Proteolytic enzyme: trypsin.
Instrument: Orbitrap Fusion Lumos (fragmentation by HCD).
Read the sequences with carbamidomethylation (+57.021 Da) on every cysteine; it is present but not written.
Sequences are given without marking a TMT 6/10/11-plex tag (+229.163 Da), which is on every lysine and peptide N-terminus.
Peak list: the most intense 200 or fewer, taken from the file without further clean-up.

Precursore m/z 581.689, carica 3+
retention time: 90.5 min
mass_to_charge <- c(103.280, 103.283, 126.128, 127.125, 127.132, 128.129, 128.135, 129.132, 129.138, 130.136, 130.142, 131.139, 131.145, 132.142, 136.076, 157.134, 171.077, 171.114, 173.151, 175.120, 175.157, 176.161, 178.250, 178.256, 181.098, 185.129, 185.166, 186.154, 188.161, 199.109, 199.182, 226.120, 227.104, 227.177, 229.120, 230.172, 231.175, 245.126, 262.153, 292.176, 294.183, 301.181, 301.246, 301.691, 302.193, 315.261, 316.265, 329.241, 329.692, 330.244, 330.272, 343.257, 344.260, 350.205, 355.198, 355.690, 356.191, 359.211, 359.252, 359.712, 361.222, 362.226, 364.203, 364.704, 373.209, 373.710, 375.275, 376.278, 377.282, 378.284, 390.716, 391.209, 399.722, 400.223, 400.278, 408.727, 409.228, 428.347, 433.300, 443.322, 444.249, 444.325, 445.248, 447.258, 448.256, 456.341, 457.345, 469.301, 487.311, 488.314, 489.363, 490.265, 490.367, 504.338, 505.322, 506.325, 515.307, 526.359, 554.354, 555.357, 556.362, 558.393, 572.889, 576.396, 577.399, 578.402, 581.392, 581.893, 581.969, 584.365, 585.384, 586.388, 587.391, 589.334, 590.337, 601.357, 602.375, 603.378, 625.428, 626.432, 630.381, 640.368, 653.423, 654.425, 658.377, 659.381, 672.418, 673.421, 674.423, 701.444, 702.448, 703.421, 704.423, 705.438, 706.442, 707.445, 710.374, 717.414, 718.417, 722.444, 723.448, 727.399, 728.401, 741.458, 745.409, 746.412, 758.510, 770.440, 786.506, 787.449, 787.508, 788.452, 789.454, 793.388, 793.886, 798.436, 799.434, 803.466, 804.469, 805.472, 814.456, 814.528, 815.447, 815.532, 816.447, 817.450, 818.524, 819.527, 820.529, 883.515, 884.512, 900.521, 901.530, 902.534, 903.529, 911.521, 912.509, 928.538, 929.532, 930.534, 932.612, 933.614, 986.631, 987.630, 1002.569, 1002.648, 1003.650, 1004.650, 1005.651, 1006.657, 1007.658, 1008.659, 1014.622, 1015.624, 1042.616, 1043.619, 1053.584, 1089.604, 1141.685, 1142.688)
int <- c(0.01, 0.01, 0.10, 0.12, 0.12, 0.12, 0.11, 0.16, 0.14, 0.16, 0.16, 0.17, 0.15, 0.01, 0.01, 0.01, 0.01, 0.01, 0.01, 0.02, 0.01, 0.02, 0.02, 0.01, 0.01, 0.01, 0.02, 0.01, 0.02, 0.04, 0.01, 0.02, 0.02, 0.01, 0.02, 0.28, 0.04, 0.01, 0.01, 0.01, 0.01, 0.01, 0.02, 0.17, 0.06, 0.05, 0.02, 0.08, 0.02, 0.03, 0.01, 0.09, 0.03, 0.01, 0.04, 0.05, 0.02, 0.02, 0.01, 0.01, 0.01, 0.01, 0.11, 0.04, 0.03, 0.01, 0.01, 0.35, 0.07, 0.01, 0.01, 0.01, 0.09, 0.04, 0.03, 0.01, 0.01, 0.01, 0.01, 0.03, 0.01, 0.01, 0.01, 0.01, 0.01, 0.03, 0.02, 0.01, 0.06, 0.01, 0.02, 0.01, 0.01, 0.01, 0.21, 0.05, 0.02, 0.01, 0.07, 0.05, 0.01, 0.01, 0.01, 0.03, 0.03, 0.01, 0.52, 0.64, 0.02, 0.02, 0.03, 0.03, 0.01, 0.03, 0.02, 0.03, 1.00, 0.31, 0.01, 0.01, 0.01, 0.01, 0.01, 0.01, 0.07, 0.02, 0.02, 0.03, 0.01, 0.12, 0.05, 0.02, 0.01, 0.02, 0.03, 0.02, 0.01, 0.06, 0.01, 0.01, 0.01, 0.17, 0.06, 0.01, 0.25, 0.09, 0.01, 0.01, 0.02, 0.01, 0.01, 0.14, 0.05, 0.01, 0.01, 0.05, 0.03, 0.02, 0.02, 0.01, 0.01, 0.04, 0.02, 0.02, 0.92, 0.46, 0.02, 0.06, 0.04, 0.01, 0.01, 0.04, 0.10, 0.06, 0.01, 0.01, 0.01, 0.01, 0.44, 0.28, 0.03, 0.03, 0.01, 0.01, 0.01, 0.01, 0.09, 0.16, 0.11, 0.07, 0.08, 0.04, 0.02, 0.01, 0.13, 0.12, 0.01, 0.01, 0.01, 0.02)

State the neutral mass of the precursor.
It comes to 1742.045 Da, via (m/z − 1.00728) × 3.

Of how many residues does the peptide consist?
Number of residues: 13.

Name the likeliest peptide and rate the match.
LGSNGSAILVPEK (0.99)

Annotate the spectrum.
126.13 is tag reporter, 127.13 is tag reporter, 127.13 is tag reporter, 128.13 is tag reporter, 128.14 is tag reporter, 129.13 is tag reporter, 129.14 is tag reporter, 130.14 is tag reporter, 130.14 is tag reporter, 131.14 is tag reporter, 131.15 is tag reporter, 132.14 is tag reporter M+1, 157.13 is AI-CO internal, 185.13 is AI internal, 199.11 is PE-CO internal, 199.18 is IL-CO internal, 227.10 is PE internal, 227.18 is IL internal, 230.17 is whole tag, 231.18 is whole tag M+1, 301.69 is y(3)++, 302.19 is y(3)++ M+1, 315.26 is a(1), 316.27 is a(1) M+1, 343.26 is b(1), 344.26 is b(1) M+1, 359.25 is y(1)-NH3, 376.28 is y(1), 377.28 is y(1) M+1, 378.28 is y(1) M+2, 400.28 is b(2), 469.30 is b(3)-H2O, 487.31 is b(3), 488.31 is b(3) M+1, 505.32 is y(2), 506.33 is y(2) M+1, 584.37 is y(3)-H2O, 601.36 is b(4), 602.38 is y(3), 603.38 is y(3) M+1, 630.38 is a(5), 640.37 is b(5)-H2O, 658.38 is b(5), 659.38 is b(5) M+1, 701.44 is y(4), 702.45 is y(4) M+1, 717.41 is a(6), 718.42 is a(6) M+1, 727.40 is b(6)-H2O, 728.40 is b(6)-H2O M+1, 745.41 is b(6), 746.41 is b(6) M+1, 788.45 is a(7), 789.45 is a(7) M+1, 798.44 is b(7)-H2O, 799.43 is b(7)-H2O M+1, 814.53 is y(5), 815.53 is y(5) M+1, 816.45 is b(7), 817.45 is b(7) M+1, 901.53 is a(8), 902.53 is a(8) M+1, 903.53 is a(8) M+2, 911.52 is b(8)-H2O, 912.51 is b(8)-NH3, 929.53 is b(8), 930.53 is b(8) M+1, 1014.62 is a(9), 1015.62 is a(9) M+1, 1042.62 is b(9), 1043.62 is b(9) M+1, 1141.69 is b(10), 1142.69 is b(10) M+1

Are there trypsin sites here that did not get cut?
No site was missed.

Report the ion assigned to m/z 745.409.
For m/z 745.409, the assignment is b(6): the first 6 residues (LGSNGS), charge 1+.

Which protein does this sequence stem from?
Flagellar M-ring protein (Dhaf_4150, B8FTR6), residues 78 to 90.

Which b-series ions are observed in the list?
b1, b2, b3, b4, b5, b6, b7, b8, b9 and b10.